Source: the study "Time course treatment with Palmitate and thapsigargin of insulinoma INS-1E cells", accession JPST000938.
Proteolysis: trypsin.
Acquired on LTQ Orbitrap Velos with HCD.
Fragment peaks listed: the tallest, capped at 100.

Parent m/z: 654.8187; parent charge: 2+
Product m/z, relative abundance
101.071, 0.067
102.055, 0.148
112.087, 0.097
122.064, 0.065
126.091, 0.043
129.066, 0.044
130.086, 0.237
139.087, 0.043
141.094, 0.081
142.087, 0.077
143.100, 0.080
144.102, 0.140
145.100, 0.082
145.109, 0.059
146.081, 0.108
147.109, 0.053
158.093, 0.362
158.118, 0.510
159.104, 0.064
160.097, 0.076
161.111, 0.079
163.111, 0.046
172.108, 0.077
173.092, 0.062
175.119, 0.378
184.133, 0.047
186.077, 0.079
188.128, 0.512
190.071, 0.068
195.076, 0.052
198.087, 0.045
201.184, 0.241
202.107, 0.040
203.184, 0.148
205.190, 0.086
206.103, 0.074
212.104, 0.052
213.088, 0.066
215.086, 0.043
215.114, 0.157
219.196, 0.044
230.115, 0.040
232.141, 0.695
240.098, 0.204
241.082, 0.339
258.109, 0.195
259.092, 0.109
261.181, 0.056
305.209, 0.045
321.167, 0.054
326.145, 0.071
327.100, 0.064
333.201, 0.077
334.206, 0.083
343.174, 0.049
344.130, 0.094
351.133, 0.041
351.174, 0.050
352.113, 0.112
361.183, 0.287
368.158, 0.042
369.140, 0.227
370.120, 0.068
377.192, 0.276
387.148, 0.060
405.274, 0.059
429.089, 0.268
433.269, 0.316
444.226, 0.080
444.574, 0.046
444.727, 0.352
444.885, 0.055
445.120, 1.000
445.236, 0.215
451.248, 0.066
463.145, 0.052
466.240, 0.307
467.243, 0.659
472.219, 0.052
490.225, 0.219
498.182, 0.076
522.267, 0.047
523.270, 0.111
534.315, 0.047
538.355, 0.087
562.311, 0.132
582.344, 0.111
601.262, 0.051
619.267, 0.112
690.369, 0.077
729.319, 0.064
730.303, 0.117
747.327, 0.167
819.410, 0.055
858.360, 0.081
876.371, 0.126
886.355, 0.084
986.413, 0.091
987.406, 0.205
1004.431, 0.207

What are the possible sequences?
{"[+304.2054]-QEQEEEGR": "99%"}

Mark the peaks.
[(101.071, "imm Q"), (102.055, "imm E"), (112.087, "imm R-NH3"), (158.093, "y1-NH3"), (175.119, "y1"), (215.114, "y2-NH3"), (232.141, "y2"), (305.209, "intact tag"), (343.174, "y3-H2O"), (361.183, "y3"), (369.140, "EQE-H2O internal"), (387.148, "EQE internal"), (405.274, "a1"), (433.269, "b1"), (472.219, "y4-H2O"), (490.225, "y4"), (534.315, "a2"), (562.311, "b2"), (601.262, "y5-H2O"), (619.267, "y5"), (690.369, "b3"), (729.319, "y6-H2O"), (730.303, "y6-NH3"), (747.327, "y6"), (819.410, "b4"), (858.360, "y7-H2O"), (876.371, "y7")]

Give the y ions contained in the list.
y1, y2, y3, y4, y5, y6 and y7.

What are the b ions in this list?
b1, b2, b3 and b4.

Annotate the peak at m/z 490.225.
Peak at m/z 490.225, assigned y4: the last 4 residues (EEGR), charge 1+.